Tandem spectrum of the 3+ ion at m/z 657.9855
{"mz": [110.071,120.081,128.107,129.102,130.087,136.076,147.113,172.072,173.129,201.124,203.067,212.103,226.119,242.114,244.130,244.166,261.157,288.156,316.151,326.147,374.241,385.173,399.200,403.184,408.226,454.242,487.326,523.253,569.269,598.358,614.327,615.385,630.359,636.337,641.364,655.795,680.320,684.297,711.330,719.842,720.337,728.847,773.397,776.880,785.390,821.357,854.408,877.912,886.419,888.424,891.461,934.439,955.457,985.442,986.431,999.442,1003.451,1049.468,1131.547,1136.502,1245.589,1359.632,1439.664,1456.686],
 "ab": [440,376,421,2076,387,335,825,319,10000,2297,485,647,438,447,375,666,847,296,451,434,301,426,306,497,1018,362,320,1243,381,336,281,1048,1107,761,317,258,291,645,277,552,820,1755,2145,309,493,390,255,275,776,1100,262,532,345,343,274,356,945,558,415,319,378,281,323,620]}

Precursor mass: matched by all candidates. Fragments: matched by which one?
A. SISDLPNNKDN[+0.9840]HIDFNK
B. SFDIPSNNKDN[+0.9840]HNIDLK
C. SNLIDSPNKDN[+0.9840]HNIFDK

A, that is, SISDLPNNKDN[+0.9840]HIDFNK. Tally of matched b and y ions: 19 for A, 3 for B and 7 for C.

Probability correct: 99%
Peak annotations: 147.11 [y1], 261.16 [y2], 408.23 [y3], 523.25 [y4], 636.34 [y5], 773.40 [y6], 888.42 [y7], 1003.45 [y8], 1131.55 [y9], 1245.59 [y10], 1359.63 [y11], 680.32 [y11^2], 1456.69 [y12], 728.85 [y12^2], 785.39 [y13^2], 886.42 [y15^2], 201.12 [b2], 288.16 [b3], 403.18 [b4], 129.10 [y1-H2O], 130.09 [y1-NH3], 244.13 [y2-NH3], 985.44 [y8-H2O], 986.43 [y8-NH3], 1439.66 [y12-NH3], 719.84 [y12-H2O^2], 720.34 [y12-NH3^2], 776.88 [y13-NH3^2], 877.91 [y15-NH3^2], 934.44 [y16-NH3^2], 385.17 [b4-H2O], 173.13 [a2], 203.07 [internal-SD], 212.10 [internal-PN], 316.15 [internal-ISD], 326.15 [internal-PNN], 454.24 [internal-PNNK], 569.27 [internal-PNNKD], 684.30 [internal-PNNKDN[+0.9840]], 110.07 [H immonium], 120.08 [F immonium]